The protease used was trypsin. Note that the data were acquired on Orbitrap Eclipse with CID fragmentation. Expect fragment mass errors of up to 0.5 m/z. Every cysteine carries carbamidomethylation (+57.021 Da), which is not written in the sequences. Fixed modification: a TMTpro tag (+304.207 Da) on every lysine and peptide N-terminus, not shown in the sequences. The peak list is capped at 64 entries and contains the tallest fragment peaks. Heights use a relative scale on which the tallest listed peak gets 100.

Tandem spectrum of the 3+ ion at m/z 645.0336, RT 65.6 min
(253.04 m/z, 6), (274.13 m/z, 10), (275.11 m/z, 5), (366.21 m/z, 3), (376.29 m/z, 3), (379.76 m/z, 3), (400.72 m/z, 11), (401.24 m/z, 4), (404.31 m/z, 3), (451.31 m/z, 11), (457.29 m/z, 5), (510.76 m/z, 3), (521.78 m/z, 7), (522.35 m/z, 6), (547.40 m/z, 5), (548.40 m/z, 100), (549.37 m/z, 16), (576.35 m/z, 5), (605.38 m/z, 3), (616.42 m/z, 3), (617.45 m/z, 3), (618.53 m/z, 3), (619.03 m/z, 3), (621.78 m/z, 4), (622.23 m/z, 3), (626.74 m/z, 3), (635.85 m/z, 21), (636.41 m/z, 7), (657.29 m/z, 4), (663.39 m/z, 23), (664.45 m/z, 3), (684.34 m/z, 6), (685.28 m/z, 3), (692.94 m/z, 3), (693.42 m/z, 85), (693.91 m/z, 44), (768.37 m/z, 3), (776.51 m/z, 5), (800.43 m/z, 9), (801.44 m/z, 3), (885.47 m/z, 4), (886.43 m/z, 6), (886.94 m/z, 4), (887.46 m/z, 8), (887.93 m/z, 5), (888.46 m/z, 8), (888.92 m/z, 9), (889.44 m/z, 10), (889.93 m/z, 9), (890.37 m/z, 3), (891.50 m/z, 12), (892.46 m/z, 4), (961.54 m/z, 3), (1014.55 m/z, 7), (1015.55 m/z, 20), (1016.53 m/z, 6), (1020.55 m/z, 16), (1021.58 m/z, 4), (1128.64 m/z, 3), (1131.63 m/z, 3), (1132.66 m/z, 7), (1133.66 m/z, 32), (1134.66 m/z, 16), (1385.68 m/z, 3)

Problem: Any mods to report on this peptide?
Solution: No, none.

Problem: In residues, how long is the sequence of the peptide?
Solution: Residues: 12.

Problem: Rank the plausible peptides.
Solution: ATVSLDELHDPK
Match confidence: firm

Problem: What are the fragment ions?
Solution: 376.29: b1, 400.72: y4 2+, 451.31: y1, 457.29: y5 2+, 510.76: b7 2+, 521.78: y6 2+, 548.40: y2, 549.37: y2 13C, 576.35: b3, 635.85: y8 2+ or b9 2+, 663.39: y3 or b4, 684.34: b10-H2O 2+, 693.42: b10 2+, 776.51: b5, 800.43: y4, 801.44: y4 13C, 891.50: b6, 892.46: b6 13C, 1020.55: b7, 1021.58: b7 13C, 1133.66: b8, 1134.66: b8 13C, 1385.68: b10

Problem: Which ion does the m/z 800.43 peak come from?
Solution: The annotation at m/z 800.43 is y4, which stands for the last 4 residues (HDPK), charge 1+.

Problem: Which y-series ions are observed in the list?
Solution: y1, y2, y4, y5 and y6.

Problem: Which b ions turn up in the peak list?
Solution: b1, b3, b5, b6, b7, b8 and b10.

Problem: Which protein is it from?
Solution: Preprotein translocase subunit SecA (KY5_3018, A0A291Q940), residues 183 to 194.